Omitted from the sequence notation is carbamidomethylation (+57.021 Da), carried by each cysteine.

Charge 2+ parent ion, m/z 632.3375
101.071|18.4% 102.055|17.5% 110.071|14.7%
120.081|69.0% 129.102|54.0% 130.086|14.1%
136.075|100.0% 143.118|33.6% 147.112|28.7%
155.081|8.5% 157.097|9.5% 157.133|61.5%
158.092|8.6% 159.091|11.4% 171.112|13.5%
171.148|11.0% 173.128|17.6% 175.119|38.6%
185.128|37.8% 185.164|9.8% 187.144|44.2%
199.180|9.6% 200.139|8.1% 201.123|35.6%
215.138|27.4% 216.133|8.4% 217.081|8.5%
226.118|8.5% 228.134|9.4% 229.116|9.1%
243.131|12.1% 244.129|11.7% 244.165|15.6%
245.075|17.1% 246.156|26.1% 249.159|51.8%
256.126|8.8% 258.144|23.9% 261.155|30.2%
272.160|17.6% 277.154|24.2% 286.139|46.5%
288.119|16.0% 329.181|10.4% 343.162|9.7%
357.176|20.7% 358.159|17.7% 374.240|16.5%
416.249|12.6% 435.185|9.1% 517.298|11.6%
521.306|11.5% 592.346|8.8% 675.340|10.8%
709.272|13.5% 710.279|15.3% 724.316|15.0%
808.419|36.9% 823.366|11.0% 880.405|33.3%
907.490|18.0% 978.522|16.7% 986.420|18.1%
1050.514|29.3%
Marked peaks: 102.055 immonium E | 120.081 immonium F | 129.102 y1-H2O+ | 130.086 y1-NH3+ | 147.112 y1+ | 244.129 y2-NH3+ | 258.144 a3+ | 261.155 y2+ | 286.139 b3+ | 288.119 int. SEA | 329.181 a4+ | 357.176 b4+ | 374.240 y3+ | 435.185 int. SEAF | 521.306 y4+ | 592.346 y5+ | 808.419 y7+ | 907.490 y8+ | 978.522 y9+
Interpretation: GDIAVSEAFLNK
Estimated confidence: probable, 90%
Molecular formula: C56H90N14O19
Monoisotopic mass: 1262.6507 Da
Error: +7.7 ppm
Explained intensity: 33%
Bonds covered: 8 of 11
Species: Phaeodactylum tricornutum
Neutral mass: 1262.660 Da

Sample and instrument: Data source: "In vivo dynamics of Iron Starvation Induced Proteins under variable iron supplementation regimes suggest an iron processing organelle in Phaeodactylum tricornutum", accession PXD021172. Material from Phaeodactylum tricornutum was analysed. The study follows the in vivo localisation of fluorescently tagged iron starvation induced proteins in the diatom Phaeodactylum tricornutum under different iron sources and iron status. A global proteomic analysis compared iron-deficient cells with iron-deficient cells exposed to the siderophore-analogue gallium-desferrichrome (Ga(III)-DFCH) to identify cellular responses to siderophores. Sample details: material: cells. The proteins had been digested by trypsin. The peptides were measured on Q Exactive Plus.